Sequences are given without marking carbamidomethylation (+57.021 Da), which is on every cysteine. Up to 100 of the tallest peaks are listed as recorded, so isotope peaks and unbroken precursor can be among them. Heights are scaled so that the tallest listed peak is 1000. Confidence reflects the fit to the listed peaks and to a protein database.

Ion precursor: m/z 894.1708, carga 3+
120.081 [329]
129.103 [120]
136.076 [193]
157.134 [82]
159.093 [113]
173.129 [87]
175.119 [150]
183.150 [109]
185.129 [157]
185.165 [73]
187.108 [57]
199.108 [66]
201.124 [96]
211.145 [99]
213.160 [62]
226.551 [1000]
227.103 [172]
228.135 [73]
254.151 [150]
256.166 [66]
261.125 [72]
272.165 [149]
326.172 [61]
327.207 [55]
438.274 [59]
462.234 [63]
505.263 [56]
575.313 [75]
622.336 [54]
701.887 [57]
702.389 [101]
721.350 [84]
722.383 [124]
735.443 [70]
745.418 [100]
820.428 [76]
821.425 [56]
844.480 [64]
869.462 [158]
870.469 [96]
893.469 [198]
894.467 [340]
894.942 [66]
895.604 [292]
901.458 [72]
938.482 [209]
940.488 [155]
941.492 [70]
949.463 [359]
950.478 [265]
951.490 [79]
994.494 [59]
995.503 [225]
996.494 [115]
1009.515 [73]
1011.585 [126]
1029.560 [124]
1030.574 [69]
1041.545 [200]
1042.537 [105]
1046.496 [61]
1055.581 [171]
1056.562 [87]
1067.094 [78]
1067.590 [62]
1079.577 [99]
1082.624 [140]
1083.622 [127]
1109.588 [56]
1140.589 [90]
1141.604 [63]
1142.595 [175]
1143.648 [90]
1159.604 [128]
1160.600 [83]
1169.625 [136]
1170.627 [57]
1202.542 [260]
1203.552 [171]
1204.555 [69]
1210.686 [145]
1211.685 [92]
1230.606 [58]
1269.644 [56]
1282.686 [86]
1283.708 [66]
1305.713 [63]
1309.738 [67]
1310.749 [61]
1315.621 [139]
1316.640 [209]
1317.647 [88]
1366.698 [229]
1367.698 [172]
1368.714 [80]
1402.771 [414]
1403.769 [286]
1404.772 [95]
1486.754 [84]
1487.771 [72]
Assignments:
m/z 735.443: y6
m/z 1011.585: y8
m/z 1082.624: y9
m/z 1210.686: y10
m/z 1309.738: y11
m/z 213.160: b2
m/z 129.103: y1-H2O
m/z 185.165: a2
m/z 120.081: imm. F
m/z 136.076: imm. Y
m/z 1083.622: y9 iso1
m/z 1211.685: y10 iso1
m/z 1310.749: y11 iso1
Shortlist:
#1 LVPPQTPEAVEPLVQAYLLAEFKK 0.90
Explained intensity: 12%
Residues the ladder does not order: L1-V2, P3-L13, Y17-L18, L19-K24

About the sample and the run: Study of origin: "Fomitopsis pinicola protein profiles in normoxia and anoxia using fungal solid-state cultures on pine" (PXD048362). The biological source of the sample is Fomitopsis pinicola. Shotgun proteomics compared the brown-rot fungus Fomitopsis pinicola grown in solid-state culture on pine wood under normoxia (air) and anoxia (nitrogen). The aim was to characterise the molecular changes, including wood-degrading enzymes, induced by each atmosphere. Proteins were cut into peptides with trypsin. Analysis was carried out on Orbitrap Exploris 480.